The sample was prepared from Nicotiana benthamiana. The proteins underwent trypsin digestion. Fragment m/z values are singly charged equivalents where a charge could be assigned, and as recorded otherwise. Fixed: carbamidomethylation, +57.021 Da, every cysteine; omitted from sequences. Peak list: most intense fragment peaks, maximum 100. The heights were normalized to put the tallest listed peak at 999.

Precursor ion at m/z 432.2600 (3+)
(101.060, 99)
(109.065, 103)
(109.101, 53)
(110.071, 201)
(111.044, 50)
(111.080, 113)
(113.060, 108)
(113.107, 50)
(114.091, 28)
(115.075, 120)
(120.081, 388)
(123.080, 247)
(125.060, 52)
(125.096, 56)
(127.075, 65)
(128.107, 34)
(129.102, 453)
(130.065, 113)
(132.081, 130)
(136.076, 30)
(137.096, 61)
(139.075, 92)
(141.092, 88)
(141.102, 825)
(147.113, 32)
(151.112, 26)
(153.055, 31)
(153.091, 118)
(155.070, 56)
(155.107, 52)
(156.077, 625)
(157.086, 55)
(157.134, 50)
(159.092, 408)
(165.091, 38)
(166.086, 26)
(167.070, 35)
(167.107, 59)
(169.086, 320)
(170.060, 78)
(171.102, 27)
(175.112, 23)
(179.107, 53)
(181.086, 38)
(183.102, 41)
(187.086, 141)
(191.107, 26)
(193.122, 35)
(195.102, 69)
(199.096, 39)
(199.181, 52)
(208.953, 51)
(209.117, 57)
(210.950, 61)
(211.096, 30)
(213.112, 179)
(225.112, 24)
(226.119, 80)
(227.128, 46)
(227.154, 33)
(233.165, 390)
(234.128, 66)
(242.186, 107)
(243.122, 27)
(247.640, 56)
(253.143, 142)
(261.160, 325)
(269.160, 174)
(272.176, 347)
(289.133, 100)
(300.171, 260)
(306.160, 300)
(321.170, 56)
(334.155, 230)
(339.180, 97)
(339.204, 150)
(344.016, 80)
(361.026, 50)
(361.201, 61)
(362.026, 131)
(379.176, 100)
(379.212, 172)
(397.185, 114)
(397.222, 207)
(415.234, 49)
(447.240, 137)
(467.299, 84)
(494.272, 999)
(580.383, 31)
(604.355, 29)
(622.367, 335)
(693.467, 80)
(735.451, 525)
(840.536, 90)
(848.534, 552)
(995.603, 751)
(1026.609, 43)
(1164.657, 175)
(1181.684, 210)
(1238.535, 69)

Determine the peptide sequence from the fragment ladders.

A precursor at m/z 432.2600 with charge 3+ means a neutral mass of 1293.758 Da.

y series | from C-terminus | start H2O + H+ (19.018):
y1 156.077: +137.059 = H
y2 269.160: +113.083 = L/I
y3 397.222: +128.062 = Q
y4 494.272: +97.050 = P
y5 622.367: +128.095 = K
y6 735.451: +113.084 = L/I
y7 848.534: +113.083 = L/I
y8 995.603: +147.069 = F
y9 1181.684: +186.081 = W
MH+ - last y ion: 113.08 = L/I

b-ion series, N-terminus onward, starting at 1.007 (a proton):
b2 300.171: +299.164 = a mass that would fit L/I + W
b3 447.240: +147.069 = F
b(n) 1026.609: +579.369 = residues left unassigned
MH+ less water exceeds the last b ion by 250.15, corresponding to a mass that would fit H + L/I

The peptide that matches is IWFLLKPQLH, with a calculated mass of 1293.760 Da. The mass differences alone cannot distinguish L from I.

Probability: 99%
Peak assignments: 110.071: immonium H | 120.081: immonium F | 156.077: y1 | 159.092: immonium W | 226.119: int. PQ | 233.165: int. FL-CO | 242.186: int. LK | 247.640: y4^2 | 261.160: int. FL | 269.160: y2 | 272.176: a2 | 300.171: b2 | 306.160: int. WF-CO | 334.155: int. WF | 339.204: int. PQL | 379.212: y3-H2O | 397.222: y3 | 447.240: b3 | 467.299: int. LKPQ | 494.272: y4 | 622.367: y5 | 735.451: y6 | 848.534: y7 | 995.603: y8 | 1026.609: b8 | 1164.657: y9-NH3 | 1181.684: y9